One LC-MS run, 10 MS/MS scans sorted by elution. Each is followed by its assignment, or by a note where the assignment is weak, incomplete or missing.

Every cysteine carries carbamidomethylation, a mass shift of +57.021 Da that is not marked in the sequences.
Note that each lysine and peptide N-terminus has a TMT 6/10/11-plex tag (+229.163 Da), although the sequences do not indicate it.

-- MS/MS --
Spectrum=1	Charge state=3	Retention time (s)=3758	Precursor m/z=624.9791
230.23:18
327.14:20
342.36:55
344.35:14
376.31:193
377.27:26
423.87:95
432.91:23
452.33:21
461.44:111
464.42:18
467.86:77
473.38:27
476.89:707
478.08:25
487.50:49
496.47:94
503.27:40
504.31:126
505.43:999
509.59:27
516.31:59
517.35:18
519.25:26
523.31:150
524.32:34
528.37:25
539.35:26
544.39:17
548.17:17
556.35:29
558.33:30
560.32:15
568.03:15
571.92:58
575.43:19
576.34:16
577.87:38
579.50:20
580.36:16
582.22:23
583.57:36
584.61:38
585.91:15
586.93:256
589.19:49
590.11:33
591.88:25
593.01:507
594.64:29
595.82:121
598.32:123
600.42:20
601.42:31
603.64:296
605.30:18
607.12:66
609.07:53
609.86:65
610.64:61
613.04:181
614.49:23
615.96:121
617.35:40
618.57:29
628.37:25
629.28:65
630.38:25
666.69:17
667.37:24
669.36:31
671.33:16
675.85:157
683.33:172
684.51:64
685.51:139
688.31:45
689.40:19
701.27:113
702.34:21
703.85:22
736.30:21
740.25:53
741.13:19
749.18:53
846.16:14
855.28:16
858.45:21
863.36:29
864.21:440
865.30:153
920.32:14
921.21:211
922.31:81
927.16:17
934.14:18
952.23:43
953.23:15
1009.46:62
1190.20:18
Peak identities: y1 +K at 376.31, y2 +F at 523.31, y3 +C at 683.33, y6++ +PN(deam)G at 476.89, y7 +G at 1009.46, y7++ at 505.43, b3 +GTD at 503.27, b4 +P at 600.42, b5 +T at 701.27, b6 +Y at 864.21, b7 +G at 921.21, b7++ at 461.44, b10++ +PN(deam)G at 595.82, b11++ +C at 675.85, b4-H2O at 582.22, b6-H2O++ at 423.87, y8++ or b10-H2O++ at 586.93, y1 isotope at 377.27, y2 isotope at 524.32, y3 isotope at 684.51, b5 isotope at 702.34, b6 isotope at 865.30, b7 isotope at 922.31
Top candidate: GTDPTYGPN(deam)GCFK
ID confidence: very high
Molecular formula: C77[13C]8H127N17[15N]2O26S
Precursor mass error: +1.3 ppm
Source protein: Inhibitor of nuclear factor kappa-B kinase subunit beta (IKBKB, O14920)
Measured neutral mass: 1871.915 Da
Order taken from the database: G1-D3, P8-G10

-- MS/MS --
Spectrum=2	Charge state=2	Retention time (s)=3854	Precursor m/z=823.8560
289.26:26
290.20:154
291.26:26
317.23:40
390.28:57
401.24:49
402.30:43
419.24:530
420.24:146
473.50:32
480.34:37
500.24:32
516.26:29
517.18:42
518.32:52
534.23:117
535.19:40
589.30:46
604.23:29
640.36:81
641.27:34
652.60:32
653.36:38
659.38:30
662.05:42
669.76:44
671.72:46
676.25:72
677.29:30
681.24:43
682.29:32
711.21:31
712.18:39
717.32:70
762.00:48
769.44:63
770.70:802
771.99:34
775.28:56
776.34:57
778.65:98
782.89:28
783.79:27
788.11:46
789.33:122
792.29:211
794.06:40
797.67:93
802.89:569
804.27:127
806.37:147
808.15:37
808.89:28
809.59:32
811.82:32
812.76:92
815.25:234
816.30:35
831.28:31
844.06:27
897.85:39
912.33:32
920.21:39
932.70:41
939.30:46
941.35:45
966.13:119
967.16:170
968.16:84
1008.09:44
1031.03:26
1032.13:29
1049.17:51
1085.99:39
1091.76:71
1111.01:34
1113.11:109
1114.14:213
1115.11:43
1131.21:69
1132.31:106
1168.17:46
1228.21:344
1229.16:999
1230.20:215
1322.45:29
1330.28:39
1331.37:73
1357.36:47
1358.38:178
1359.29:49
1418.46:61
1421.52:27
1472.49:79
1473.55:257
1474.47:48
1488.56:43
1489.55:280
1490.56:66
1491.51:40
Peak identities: y3 +EDR at 419.24, y4 +N(deam) at 534.23, y6 +YF at 844.06, y9 +YCY at 1330.28, b4 at 802.89, b5 +Y at 966.13, b6 +F at 1113.11, b7 +N(deam) at 1228.21, b8 +E at 1357.36, b9 +D at 1472.49, y3 isotope at 420.24, y4 isotope at 535.19
Top candidate: SYCYYFN(deam)EDR
ID confidence: very high
Molecular formula: C71[13C]4H100N15[15N]O24S
Precursor mass error: +3.2 ppm
Source protein: Lithostathine-1-alpha (REG1A, P05451)
Measured neutral mass: 1645.697 Da
Order taken from the database: Y2-Y4

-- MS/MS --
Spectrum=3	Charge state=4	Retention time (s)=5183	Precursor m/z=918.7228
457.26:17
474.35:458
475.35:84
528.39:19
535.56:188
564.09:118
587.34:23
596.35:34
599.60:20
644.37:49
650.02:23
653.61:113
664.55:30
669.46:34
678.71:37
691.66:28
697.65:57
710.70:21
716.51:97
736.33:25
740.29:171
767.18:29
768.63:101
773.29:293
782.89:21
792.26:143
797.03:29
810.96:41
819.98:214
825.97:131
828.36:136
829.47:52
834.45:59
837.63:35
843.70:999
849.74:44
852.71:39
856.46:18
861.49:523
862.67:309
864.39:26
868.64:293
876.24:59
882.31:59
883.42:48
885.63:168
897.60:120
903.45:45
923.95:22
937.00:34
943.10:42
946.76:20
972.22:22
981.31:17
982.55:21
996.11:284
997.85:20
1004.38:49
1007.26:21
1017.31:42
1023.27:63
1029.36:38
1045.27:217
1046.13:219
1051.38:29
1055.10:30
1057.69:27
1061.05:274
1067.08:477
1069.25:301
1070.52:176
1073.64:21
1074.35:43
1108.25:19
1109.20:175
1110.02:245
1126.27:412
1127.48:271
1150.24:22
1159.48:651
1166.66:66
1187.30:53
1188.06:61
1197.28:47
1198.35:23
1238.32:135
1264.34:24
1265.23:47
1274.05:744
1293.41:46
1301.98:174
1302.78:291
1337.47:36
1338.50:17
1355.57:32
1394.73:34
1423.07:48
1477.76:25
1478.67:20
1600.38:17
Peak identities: y4 at 474.35, y5 +L at 587.34, y6 +G at 644.37, y8 +PS at 828.36, y9 +G at 885.63, y11++ +PS at 535.56, y12 +G at 1126.27, y12++ at 564.09, y15 +GTA at 1355.57, y18++ +GAV at 792.26, b12++ at 768.63, b14++ +GE at 861.49, b17++ +P(ox)GV at 996.11, b18++ +V at 1045.27, b20++ +GA at 1110.02, b21++ +V at 1159.48, b23++ +GT at 1238.32, b24++ +A at 1274.05, b25++ +G at 1301.98, y24++ or y11 at 1069.25, y4 isotope at 475.35, y8 isotope at 829.47
Top candidate: GPSGPP(ox)GPDGNKGEP(ox)GVVGAVGTAGPSGPSGLP(ox)GER
ID confidence: moderate
Measured neutral mass: 3670.862 Da

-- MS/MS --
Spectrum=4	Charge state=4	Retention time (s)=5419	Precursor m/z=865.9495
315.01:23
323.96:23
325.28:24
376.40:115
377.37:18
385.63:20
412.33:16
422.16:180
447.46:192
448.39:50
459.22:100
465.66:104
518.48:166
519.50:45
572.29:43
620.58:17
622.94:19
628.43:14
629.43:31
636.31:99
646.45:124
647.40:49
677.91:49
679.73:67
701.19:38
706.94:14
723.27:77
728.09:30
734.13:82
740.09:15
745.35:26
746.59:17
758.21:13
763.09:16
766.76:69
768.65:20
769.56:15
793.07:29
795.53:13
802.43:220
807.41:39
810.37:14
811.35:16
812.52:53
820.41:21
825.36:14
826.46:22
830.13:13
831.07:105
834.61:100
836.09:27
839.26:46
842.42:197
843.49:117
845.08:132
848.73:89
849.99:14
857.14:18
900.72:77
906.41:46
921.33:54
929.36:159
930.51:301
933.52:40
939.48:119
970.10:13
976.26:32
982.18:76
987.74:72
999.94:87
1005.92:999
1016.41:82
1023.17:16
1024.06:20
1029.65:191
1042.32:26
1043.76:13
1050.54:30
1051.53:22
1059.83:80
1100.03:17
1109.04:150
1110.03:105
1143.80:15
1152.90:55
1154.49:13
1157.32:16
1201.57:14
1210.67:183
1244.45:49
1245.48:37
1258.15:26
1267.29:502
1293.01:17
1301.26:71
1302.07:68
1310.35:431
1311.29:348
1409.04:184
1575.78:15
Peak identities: y1 +K at 376.40, y2 +A at 447.46, y3 +A at 518.48, y4 +Q at 646.45, y4++ at 323.96, y5 +V at 745.35, y6 +P at 842.42, y6++ at 422.16, y7++ +S at 465.66, b6++ at 459.22, b9++ +PEQ at 636.31, b13++ at 802.43, b15++ +QQ at 930.51, b16++ +N at 987.74, b17++ +G at 1016.41, b18++ +S at 1059.83, b19++ +V at 1109.04, b20++ +S at 1152.90, b23++ +DIS at 1310.35, y4-NH3 at 629.43, b23-H2O++ at 1301.26, y16++ or y7 at 929.36, y18-H2O++ or y18-NH3++ at 999.94, y1 isotope at 377.37, y2 isotope at 448.39, y3 isotope at 519.50, y4 isotope at 647.40, y6 isotope at 843.49
Top candidate: ARPSQ(deam)FPEQSSSAQQNGSVSDISPVQAAK
ID confidence: high
Molecular formula: C141[13C]8H240N40[15N]2O52
Precursor mass error: +1.5 ppm
Source protein: Kinesin-like protein KIF2A (KIF2A, O00139)
Measured neutral mass: 3459.769 Da
Order taken from the database: A1-F6, P7-Q9, S10-A13, D21-I22

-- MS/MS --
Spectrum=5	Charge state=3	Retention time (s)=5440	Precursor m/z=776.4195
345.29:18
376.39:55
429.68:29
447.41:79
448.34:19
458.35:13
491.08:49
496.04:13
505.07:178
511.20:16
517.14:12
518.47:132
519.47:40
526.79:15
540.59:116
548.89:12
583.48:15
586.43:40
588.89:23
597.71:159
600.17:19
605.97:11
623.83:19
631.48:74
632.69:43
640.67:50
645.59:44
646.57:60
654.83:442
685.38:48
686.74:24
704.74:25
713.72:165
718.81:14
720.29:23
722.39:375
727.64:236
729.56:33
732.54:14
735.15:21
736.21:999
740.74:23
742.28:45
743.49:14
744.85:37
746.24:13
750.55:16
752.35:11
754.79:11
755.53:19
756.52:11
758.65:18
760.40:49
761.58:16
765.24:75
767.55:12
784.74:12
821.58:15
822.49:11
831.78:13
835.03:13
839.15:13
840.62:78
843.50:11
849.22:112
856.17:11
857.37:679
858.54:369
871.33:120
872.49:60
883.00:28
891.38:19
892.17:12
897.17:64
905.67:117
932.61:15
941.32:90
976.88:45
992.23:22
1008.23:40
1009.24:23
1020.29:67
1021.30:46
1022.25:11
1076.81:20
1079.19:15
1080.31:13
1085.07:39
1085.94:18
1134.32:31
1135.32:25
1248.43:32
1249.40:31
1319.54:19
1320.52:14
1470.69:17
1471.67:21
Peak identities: y1 +K at 376.39, y2 +A at 447.41, y3 +A at 518.47, y4 +I at 631.48, y5 +E at 760.40, y6 +P at 857.37, y16++ at 992.23, b3 +DIQ at 586.43, b4 +V at 685.38, b7++ +GEH at 505.07, b8++ +A at 540.59, b9++ +N at 597.71, b10++ +N at 654.83, b11++ +Y at 736.21, b13++ +PE at 849.22, b14++ +I at 905.67, b15++ +A at 941.32, b6 or y14++ at 871.33, y2 isotope at 448.34, y3 isotope at 519.47, y5 isotope at 761.58, y6 isotope at 858.54
Top candidate: DIQVGEHANNYPEIAAK
ID confidence: very high
Molecular formula: C97[13C]8H165N25[15N]2O32
Precursor mass error: +1.9 ppm
Source protein: Transmembrane emp24 domain-containing protein 4 (TMED4, Q7Z7H5)
Measured neutral mass: 2326.237 Da
Order taken from the database: I2-Q3, G5-H7

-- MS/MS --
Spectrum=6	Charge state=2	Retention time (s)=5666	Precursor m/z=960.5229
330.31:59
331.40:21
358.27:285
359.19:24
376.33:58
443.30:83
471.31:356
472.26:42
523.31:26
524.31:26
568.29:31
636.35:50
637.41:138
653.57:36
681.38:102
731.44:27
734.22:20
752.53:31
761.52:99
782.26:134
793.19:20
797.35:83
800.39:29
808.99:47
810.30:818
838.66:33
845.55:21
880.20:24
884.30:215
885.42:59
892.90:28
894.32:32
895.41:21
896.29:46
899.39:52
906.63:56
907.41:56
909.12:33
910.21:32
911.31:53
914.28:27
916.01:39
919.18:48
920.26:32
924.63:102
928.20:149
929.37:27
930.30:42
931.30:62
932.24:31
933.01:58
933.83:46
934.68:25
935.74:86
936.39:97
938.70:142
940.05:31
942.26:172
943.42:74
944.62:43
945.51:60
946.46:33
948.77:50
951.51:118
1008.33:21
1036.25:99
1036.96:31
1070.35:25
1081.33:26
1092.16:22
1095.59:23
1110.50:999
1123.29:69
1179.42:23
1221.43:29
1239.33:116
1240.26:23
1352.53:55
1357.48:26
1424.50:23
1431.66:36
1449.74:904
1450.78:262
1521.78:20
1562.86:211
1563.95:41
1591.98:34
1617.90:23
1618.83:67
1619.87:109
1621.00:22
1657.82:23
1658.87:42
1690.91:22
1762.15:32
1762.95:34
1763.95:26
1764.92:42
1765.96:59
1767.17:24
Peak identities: y8 at 797.35, y9 +S at 884.30, y11 +PE at 1110.50, y12 +E at 1239.33, y13 +L at 1352.53, y14 +P at 1449.74, y15 +L at 1562.86, b1 +Q at 358.27, b2 +L at 471.31, b3 +P at 568.29, b4 +L at 681.38, b5 +E at 810.30, b7 +PE at 1036.25, b13 at 1591.98, y12-H2O at 1221.43, y14-H2O at 1431.66, a1 at 330.31, a2 at 443.30, a8 at 1095.59, y15++ or a5 at 782.26, precursor-H2O++ at 951.51, b1 isotope at 359.19, b2 isotope at 472.26, y9 isotope at 885.42, y12 isotope at 1240.26, y14 isotope at 1450.78, y15 isotope at 1563.95
Top candidate: QLPLEPESPSGQVGPR
ID confidence: very high
Molecular formula: C81[13C]4H139N22[15N]O27
Precursor mass error: -0.1 ppm
Source protein: MAP7 domain-containing protein 1 (MAP7D1, Q3KQU3)
Measured neutral mass: 1919.031 Da
Order taken from the database: P6-E7, P9-V13, G14-R16

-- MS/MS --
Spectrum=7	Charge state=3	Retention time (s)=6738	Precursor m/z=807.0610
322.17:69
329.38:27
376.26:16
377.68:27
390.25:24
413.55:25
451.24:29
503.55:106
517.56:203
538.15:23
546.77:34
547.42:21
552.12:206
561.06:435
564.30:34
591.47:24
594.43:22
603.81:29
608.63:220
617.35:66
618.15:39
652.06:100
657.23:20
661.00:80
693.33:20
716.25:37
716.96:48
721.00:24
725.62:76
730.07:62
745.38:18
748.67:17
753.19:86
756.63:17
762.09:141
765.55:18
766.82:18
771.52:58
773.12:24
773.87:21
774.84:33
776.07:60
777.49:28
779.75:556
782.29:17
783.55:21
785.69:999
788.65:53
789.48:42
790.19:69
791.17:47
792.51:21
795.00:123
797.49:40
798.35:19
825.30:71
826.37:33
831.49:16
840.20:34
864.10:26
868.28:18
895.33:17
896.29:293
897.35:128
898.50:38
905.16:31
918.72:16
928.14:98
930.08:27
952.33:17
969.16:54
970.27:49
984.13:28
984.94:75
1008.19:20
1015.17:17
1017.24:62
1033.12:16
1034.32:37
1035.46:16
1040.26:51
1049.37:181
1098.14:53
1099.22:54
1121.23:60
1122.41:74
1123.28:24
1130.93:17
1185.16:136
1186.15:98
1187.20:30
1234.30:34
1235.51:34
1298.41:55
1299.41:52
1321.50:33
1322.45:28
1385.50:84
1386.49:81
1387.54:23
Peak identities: y2 +FR at 322.17, y3 +E at 451.24, y4 +L at 564.30, y6 +M(ox)E at 840.20, y9 +SEE at 1185.16, y10 +L at 1298.41, y11 +S at 1385.50, y12++ +H at 762.09, b6 at 825.30, b7 +A at 896.29, b8++ +H at 517.56, b9++ +S at 561.06, b10++ +L at 617.35, b15++ at 928.14, b17++ +LE at 1049.37, b18++ +F at 1122.41, b11-H2O++ at 652.06, b9-H2O++ or b9-NH3++ at 552.12, b10-H2O++ or b10-NH3++ at 608.63, y12-NH3++ or y12-H2O++ at 753.19, b6 isotope at 826.37, b7 isotope at 897.35, y9 isotope at 1186.15, y10 isotope at 1299.41, y11 isotope at 1386.49
Top candidate: CLGPPAAHSLSEEM(ox)ELEFR at M+1
ID confidence: very high
Molecular formula: C101[13C]4H165N26[15N]O34S2
Source protein: Prolyl 3-hydroxylase 1 (P3H1, Q32P28)
Measured neutral mass: 2418.161 Da (M+1 peak)
Order taken from the database: C1-A6, S11-E13, M14-E15

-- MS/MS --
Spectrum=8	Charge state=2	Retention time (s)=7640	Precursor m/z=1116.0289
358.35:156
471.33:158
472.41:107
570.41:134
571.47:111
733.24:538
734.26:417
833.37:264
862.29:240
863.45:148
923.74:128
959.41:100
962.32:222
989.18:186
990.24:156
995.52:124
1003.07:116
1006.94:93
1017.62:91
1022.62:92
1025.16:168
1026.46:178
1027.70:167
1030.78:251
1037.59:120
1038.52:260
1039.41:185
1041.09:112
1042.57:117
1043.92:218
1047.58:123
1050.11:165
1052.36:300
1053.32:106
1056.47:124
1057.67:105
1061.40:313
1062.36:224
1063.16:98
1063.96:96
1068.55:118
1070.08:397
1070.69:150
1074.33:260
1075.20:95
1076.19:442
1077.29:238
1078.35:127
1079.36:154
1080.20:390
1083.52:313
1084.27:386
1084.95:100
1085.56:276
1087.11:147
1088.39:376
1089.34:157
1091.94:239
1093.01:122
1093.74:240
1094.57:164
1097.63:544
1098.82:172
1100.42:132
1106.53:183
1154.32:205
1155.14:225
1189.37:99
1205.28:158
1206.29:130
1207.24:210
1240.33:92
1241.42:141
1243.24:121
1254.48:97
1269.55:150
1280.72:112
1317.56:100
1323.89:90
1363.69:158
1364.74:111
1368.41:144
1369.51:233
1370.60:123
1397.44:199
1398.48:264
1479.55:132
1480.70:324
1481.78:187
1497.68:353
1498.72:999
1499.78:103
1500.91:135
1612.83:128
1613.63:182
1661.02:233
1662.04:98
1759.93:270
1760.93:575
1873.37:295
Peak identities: y6 at 833.37, y7 +E at 962.32, y8 +N at 1076.19, y10 +YE at 1368.41, y11 +E at 1497.68, y12 +D at 1612.83, b1 +Q at 358.35, b2 +I at 471.33, b4 +FD at 733.24, b5 +E at 862.29, b9 at 1397.44, b10 +T at 1498.72, y11-H2O at 1479.55, b10-H2O at 1480.70, precursor-H2O++ at 1106.53, b5 isotope at 863.45, y8 isotope at 1077.29, b10-H2O isotope at 1481.78, b10 isotope at 1499.78
Top candidate: QIFDEYENETFLCHR at M+1
ID confidence: moderate
Alternatives: QIFDEYEN(deam)ETFLCHR [very low]
A deamidated peptide is hard to tell from a heavier isotope of the unmodified one.
Source protein: MOB-like protein phocein (MOB4, Q9Y3A3)
Measured neutral mass: 2230.043 Da (M+1 peak)

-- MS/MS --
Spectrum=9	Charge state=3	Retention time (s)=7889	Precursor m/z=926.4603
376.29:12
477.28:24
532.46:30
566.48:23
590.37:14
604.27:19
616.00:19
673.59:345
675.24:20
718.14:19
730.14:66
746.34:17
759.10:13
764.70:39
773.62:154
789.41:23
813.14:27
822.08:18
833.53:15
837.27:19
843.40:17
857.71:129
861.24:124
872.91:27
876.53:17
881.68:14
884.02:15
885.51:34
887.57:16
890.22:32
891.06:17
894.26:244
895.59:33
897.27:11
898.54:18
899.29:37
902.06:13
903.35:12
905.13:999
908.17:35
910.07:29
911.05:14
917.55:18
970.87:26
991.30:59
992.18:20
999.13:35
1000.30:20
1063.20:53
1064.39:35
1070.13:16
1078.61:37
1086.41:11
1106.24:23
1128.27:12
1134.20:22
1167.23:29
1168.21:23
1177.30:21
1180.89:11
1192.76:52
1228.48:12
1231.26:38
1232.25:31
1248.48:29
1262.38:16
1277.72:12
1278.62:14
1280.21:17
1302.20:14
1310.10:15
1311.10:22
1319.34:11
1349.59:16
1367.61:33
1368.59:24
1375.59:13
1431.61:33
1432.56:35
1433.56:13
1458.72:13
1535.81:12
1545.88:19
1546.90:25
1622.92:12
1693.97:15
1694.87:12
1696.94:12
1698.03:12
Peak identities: y9 at 1063.20, y10 +A at 1134.20, y11 +P at 1231.26, y13 +LS at 1431.61, b9++ at 673.59, b13++ at 857.71, y14++ or b11++ at 773.62, y9 isotope at 1064.39, y11 isotope at 1232.25, y13 isotope at 1432.56
Top candidate: WSTLREEVDLSPAPESEVEAM(ox)R at M+1
ID confidence: very high
Molecular formula: C116[13C]4H191N30[15N]O42S
Source protein: Protein AAR2 homolog (AAR2, Q9Y312)
Measured neutral mass: 2776.359 Da (M+1 peak)
Order taken from the database: W1-D9, L10-S11, P14-R22

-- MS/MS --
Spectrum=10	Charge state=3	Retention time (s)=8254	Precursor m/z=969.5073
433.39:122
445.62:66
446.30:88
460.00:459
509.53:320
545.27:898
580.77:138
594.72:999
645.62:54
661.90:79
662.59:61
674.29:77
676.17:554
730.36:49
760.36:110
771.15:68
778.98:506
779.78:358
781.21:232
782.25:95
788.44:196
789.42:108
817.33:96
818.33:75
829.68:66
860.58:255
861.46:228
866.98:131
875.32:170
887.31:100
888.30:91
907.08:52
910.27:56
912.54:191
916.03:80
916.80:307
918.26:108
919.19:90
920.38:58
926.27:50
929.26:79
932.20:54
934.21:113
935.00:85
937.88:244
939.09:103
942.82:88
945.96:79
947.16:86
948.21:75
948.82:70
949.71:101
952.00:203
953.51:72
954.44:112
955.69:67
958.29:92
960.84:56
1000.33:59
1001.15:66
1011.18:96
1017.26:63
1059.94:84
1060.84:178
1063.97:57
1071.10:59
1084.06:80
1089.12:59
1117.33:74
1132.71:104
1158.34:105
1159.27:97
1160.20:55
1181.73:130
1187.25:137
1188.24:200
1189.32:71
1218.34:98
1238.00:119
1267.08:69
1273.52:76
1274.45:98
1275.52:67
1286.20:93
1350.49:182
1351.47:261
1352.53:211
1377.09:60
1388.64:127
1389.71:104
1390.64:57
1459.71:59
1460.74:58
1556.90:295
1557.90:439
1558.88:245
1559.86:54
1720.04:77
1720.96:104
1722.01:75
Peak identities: y2 +GK at 433.39, y4 +QL at 674.29, y5 +N at 788.44, y6 +V at 887.31, y10 at 1273.52, y11 +N(deam) at 1388.64, y12 +A at 1459.71, y12++ at 730.36, y13 +P at 1556.90, y13++ at 778.98, y14++ +Y at 860.58, b5 at 781.21, b6++ +H at 460.00, b7 +V at 1017.26, b7++ at 509.53, b9++ +AV at 594.72, b10 +Y at 1350.49, b10++ at 676.17, b12++ +PA at 760.36, b13++ +N(deam) at 817.33, b14++ +D at 875.32, b18++ at 1059.94, b21++ +NQL at 1238.00, b6 or b15++ at 918.26, b5 isotope at 782.25, y5 isotope at 789.42, y11 isotope at 1389.71, y12 isotope at 1460.74
Top candidate: YESGDHVAVYPAN(deam)DSALVNQLGK
ID confidence: high
Molecular formula: C123[13C]8H202N30[15N]2O42
Precursor mass error: +4.7 ppm
Source protein: NADPH--cytochrome P450 reductase (POR, P16435)
Measured neutral mass: 2905.500 Da
Order taken from the database: Y1-D5, A8-V9, S15-L17, Q20-L21, G22-K23

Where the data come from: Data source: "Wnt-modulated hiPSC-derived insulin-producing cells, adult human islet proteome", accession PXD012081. Sample organism: Homo sapiens. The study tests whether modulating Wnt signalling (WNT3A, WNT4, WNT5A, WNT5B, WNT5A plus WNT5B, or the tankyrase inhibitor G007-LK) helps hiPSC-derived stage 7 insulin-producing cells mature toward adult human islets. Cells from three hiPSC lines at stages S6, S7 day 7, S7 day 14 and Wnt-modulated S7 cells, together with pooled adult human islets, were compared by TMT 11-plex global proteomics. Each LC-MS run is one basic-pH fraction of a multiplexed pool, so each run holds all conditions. Sample conditions: run type: fraction series; material: hiPSC-derived pancreatic endocrine cells and adult pancreatic islets (mixed in TMT pool); extract: basic pH reversed-phase peptide fraction. Digest: trypsin. Fragmentation by CID; spectra measured on Orbitrap Fusion. Fragment m/z values are accurate only to about 0.5.